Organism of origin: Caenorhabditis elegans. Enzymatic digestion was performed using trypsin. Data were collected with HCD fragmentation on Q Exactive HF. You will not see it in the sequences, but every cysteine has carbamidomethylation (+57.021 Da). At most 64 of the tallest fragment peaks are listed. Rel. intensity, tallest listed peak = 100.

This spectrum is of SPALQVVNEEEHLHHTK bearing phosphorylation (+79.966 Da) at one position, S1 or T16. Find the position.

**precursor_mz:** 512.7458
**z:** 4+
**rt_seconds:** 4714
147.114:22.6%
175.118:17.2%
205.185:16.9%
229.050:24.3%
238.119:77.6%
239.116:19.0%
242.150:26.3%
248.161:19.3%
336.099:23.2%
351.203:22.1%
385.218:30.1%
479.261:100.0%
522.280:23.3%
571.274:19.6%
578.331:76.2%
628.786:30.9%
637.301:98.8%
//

Judged by y3 at 385.218, y4 at 522.280 and y10^2+ at 637.301, the fit is to S1 and not to T16. So it is S1: S[Phospho]PALQVVNEEEHLHHTK.

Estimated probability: 0.99
Annotated peaks: 147.114 y1, 238.119 b3-98, 239.116 int. HT, 242.150 int. LQ, 248.161 y2, 336.099 b3, 351.203 b4-98, 385.218 y3, 479.261 b5-98, 522.280 y4, 571.274 y9-18^2+, 578.331 b6-98, 628.786 y10-17^2+, 637.301 y10^2+